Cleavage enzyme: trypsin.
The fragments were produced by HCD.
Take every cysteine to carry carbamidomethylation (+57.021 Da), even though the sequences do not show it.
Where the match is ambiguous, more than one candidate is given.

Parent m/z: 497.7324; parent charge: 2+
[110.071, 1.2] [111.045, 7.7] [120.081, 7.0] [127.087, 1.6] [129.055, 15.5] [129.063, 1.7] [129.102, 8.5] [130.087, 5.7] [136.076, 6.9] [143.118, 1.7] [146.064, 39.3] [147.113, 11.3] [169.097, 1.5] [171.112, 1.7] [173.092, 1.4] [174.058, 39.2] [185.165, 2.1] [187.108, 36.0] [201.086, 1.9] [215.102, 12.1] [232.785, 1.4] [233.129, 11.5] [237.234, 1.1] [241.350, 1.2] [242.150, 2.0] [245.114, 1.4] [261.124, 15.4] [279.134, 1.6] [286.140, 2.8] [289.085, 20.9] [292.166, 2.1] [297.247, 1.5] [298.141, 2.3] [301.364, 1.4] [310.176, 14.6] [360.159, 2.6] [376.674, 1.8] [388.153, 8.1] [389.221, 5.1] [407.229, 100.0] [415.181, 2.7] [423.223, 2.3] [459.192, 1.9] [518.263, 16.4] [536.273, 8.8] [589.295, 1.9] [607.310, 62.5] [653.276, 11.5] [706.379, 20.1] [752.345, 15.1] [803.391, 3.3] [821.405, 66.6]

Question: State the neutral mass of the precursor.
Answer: The calculation (m/z − 1.00728) × 2 returns 993.450 Da.

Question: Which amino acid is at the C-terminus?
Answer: Lysine, written K.

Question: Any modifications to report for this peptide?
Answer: Yes, the peptide bears acetylation on the N-terminus.

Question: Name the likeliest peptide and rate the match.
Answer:
1. [Acetyl]-MDVAEPYK: 0.99

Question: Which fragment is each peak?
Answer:
y_1	147.113
y_2	310.176
y_3	407.229
y_4	536.273
y_5	607.310
y_6	706.379
y_7	821.405
b_1	174.058
b_2	289.085
b_3	388.153
b_4	459.192
y_1-H2O	129.102
y_1-NH3	130.087
y_2-H2O	292.166
y_3-H2O	389.221
y_4-H2O	518.263
y_5-H2O	589.295
y_7-H2O	803.391
a_1	146.064
a_3	360.159
VA-CO internal	143.118
VA internal	171.112
AE-CO internal	173.092
DV-CO internal	187.108
AE internal	201.086
DV internal	215.102
PY-CO internal	233.129
PY internal	261.124
DVA internal	286.140
AEP internal	298.141
DVAE internal	415.181
immonium Y	136.076

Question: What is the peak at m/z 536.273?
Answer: The peak at m/z 536.273 is assigned to y_4, which represents the last 4 residues (EPYK), charge 1+.